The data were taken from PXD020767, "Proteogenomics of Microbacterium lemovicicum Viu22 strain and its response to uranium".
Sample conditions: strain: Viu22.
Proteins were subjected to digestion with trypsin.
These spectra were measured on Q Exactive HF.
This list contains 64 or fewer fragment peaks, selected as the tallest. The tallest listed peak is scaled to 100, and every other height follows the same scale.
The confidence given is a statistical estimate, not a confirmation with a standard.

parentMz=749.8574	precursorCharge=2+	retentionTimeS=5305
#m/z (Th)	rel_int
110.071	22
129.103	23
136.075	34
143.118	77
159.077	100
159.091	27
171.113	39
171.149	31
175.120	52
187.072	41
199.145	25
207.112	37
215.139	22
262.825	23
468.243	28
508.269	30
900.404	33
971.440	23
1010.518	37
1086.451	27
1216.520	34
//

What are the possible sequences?
* AVIEDAGYGDWFR (confidence 90%)

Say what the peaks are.
y1: 175.120
y3: 508.269
y7: 900.404
y8: 971.440
b2: 171.113
a2: 143.118
int(DA-CO): 159.077
int(DA): 187.072
immonium Y: 136.075
immonium W: 159.091

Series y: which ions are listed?
y1, y3, y7 and y8.

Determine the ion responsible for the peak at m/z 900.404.
mz=900.404; ion=y7; description=the last 7 residues (GYGDWFR), charge 1+